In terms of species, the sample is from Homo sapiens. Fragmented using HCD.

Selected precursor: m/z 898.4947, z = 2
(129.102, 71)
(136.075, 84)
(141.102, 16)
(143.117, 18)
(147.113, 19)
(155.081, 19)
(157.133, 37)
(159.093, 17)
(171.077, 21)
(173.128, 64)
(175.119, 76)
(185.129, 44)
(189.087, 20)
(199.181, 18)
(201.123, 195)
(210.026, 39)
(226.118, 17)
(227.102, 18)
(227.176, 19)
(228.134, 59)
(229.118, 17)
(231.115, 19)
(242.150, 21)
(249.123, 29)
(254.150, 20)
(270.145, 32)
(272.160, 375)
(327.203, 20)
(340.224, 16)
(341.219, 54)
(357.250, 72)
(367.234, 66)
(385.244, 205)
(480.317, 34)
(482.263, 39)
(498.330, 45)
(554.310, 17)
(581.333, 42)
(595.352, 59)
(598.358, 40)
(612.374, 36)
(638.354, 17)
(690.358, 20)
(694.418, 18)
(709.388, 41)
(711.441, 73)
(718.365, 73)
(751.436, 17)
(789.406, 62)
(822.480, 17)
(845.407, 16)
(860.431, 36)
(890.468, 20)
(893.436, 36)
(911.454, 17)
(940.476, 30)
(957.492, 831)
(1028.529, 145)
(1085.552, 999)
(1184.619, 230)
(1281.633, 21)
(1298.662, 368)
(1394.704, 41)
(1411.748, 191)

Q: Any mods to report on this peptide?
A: No, none to report.

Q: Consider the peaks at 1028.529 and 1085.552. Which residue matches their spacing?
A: Gap: 57.023 | Match: glycine (G) | Residue mass: 57.021

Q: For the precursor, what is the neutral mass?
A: Using (m/z − 1.00728) × 2, the mass is 1794.975 Da.

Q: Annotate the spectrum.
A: y1 at 175.119 | y7 at 718.365 | y8 at 789.406 | y10 at 957.492 | y11 at 1028.529 | y12 at 1085.552 | y13 at 1184.619 | y14 at 1298.662 | y15 at 1411.748 | b2 at 201.123 | b3 at 272.160 | b4 at 385.244 | b5 at 498.330 | b6 at 612.374 | b7 at 711.441 | y10-NH3 at 940.476 | y14-NH3 at 1281.633 | b3-H2O at 254.150 | b4-H2O at 367.234 | b5-H2O at 480.317 | b7-NH3 at 694.418 | b8-NH3 at 751.436 | b9-NH3 at 822.480 | a2 at 173.128 | a4 at 357.250 | LA-CO internal at 157.133 | LA internal at 185.129 | IL-CO internal at 199.181 | GAP internal at 226.118 | IL internal at 227.176 | LN internal at 228.134 | AAV internal at 242.150 | LNV internal at 327.203 | ILN internal at 341.219

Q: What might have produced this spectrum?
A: SLAILNVGAPAAGMNAAVR
Posterior probability: 99%